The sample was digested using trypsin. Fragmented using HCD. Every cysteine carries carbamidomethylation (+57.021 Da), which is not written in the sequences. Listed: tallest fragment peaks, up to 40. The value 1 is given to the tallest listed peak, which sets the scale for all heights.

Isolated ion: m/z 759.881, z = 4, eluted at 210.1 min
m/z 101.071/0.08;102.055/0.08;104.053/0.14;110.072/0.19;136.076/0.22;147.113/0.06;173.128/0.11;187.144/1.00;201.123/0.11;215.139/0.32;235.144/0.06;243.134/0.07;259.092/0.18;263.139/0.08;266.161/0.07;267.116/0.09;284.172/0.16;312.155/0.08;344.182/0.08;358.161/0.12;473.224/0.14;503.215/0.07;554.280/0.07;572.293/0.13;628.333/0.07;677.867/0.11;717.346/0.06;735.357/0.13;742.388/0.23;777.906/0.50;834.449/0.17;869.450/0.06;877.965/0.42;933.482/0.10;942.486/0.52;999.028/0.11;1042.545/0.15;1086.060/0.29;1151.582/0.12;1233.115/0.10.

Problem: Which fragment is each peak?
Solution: 147.11 -> y1; 284.17 -> y2; 628.33 -> y10++; 677.87 -> y11++; 742.39 -> y12++; 777.91 -> y13++; 834.45 -> y14++; 877.97 -> y15++; 942.49 -> y16++; 999.03 -> y17++; 1042.55 -> y18++; 1086.06 -> y19++; 1151.58 -> y20++; 1233.12 -> y21++; 215.14 -> b2; 344.18 -> b3; 473.22 -> b4; 572.29 -> b5; 735.36 -> b6; 266.16 -> y2-H2O; 869.45 -> y15-NH3++; 933.48 -> y16-H2O++; 554.28 -> b5-H2O; 717.35 -> b6-H2O; 187.14 -> a2; 173.13 -> SI-CO internal; 201.12 -> SI internal; 235.14 -> VY-CO internal; 243.13 -> IE internal; 259.09 -> EE internal; 263.14 -> VY internal; 358.16 -> EEV internal; 101.07 -> imm(Q); 102.06 -> imm(E); 104.05 -> imm(M); 110.07 -> imm(H); 136.08 -> imm(Y)

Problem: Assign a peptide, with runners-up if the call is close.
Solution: TIEEVYMSSIESLAEVTARCIEQLHK
Estimated confidence: 0.99

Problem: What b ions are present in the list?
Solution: b2, b3, b4, b5 and b6.

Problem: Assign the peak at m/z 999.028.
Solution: That's y17++ at m/z 999.028, in other words the last 17 residues (IESLAEVTARCIEQLHK), charge 2+.

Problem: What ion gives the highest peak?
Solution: The peak at m/z 187.144 belongs to a2, i.e. the first 2 residues (TI), charge 1+, minus CO.

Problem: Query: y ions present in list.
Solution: y1, y2, y10, y11, y12, y13, y14, y15, y16, y17, y18, y19, y20 and y21.